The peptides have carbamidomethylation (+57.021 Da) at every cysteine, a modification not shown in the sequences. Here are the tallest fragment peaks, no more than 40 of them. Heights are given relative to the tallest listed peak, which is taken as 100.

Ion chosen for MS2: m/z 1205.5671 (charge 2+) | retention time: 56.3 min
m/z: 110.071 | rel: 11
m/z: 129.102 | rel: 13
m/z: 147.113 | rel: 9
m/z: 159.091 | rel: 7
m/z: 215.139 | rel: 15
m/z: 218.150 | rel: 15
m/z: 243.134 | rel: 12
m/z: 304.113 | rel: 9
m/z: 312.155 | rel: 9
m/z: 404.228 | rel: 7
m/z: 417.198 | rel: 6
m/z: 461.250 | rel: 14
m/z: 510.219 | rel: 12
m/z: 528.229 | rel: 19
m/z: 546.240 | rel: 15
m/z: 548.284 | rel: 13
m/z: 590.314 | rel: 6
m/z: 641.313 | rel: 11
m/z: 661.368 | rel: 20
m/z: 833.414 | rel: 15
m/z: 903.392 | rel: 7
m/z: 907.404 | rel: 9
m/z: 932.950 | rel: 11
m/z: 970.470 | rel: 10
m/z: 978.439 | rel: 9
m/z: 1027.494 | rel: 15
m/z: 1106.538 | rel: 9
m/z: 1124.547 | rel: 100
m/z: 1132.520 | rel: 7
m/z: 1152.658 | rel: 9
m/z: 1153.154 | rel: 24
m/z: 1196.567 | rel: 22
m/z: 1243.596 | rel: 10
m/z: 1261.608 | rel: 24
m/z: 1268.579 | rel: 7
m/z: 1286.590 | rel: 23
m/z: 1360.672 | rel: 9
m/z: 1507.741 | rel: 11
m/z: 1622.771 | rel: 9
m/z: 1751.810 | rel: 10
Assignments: 110.07 [imm. H]; 129.10 [y1-H2O]; 147.11 [y1]; 159.09 [imm. W]; 215.14 [a2]; 218.15 [y2]; 243.13 [b2]; 304.11 [internal STD]; 312.16 [b3-H2O]; 404.23 [y3]; 417.20 [internal LSTD]; 461.25 [y4]; 528.23 [b5-H2O]; 546.24 [b5]; 548.28 [y5]; 641.31 [b6-H2O]; 661.37 [y6]; 833.41 [y8]; 903.39 [b8]; 932.95 [y17^2]; 970.47 [y9]; 1027.49 [y10]; 1106.54 [y11-H2O]; 1124.55 [y11]; 1132.52 [b21^2]; 1196.57 [precursor-H2O^2]; 1243.60 [y12-H2O]; 1261.61 [y12]; 1268.58 [b11-H2O]; 1286.59 [b11]; 1360.67 [y13]; 1507.74 [y14]; 1622.77 [y15]; 1751.81 [y16]
ID: ELSTDIEDFVHPGHGDLSGWAK
Posterior probability: 0.99
Mods: none; Formula: C107H156N28O36; Mass error: -1.7 ppm; Explained intensity: 88%; Bond coverage: 17 of 21; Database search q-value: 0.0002; Residues the ladder does not order: E1-L2, S3-D5, G15-D16

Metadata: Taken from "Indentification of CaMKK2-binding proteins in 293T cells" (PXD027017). The sample originates from Homo sapiens. Flag immunoprecipitation from 293T cells overexpressing Flag-EV or Flag-CaMKK2; SDS-PAGE separation, in-gel digestion, peptide extraction; LC-MS/MS on Q Exactive; Proteome Discoverer 2.1. Conditions of this sample: strain: HEK293T; material: cells; genotype: overexpression of Flag-CaMKK2; treatment: pull-down with bait Flag-CaMKK2; extract: anti-Flag immunoprecipitate. Proteolysis: trypsin. The mass spectrometer used was Q Exactive, with HCD as the fragmentation method.